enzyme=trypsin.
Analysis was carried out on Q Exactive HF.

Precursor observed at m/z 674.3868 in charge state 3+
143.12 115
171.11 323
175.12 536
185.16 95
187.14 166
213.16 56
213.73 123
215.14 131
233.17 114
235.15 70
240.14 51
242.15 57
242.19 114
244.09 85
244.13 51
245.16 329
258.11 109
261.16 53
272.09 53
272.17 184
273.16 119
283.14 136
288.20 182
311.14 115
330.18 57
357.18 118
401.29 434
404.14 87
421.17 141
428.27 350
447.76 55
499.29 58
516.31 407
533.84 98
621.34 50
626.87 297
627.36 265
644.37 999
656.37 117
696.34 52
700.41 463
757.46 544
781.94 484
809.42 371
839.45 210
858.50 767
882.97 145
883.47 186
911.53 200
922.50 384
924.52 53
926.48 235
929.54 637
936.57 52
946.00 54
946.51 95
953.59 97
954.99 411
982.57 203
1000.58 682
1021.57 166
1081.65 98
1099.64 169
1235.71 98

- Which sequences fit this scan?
  - LKQEYFLVAATLQDIIR | 99%

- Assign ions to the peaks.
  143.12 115 int(VA-CO)
171.11 323 int(VA)
175.12 536 y1
185.16 95 int(LV-CO)
187.14 166 int(TL-CO)
213.16 56 int(LV)
213.73 123 ?
215.14 131 int(TL)
233.17 114 int(FL-CO)
235.15 70 ?
240.14 51 ?
242.15 57 int(LQ)
242.19 114 b2
244.09 85 int(QD)
244.13 51 int(AAT)
245.16 329 ?
258.11 109 int(QE)
261.16 53 int(FL)
272.09 53 ?
272.17 184 ?
273.16 119 ?
283.14 136 int(YF-CO)
288.20 182 y2
311.14 115 int(YF)
330.18 57 ?
357.18 118 int(LQD)
401.29 434 y3
404.14 87 ?
421.17 141 int(QEY)
428.27 350 ?
447.76 55 ?
499.29 58 b4
516.31 407 y4
533.84 98 ?
621.34 50 ?
626.87 297 ?
627.36 265 ?
644.37 999 y5
656.37 117 ?
696.34 52 ?
700.41 463 ?
757.46 544 y6
781.94 484 ?
809.42 371 b6
839.45 210 ?
858.50 767 y7
882.97 145 ?
883.47 186 ?
911.53 200 y8-H2O
922.50 384 b7
924.52 53 ?
926.48 235 ?
929.54 637 y8
936.57 52 ?
946.00 54 ?
946.51 95 ?
953.59 97 ?
954.99 411 ?
982.57 203 y9-H2O
1000.58 682 y9
1021.57 166 b8
1081.65 98 ?
1099.64 169 y10
1235.71 98 ?

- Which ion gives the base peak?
  The ion y5 accounts for m/z 644.37: the last 5 residues (QDIIR), charge 1+.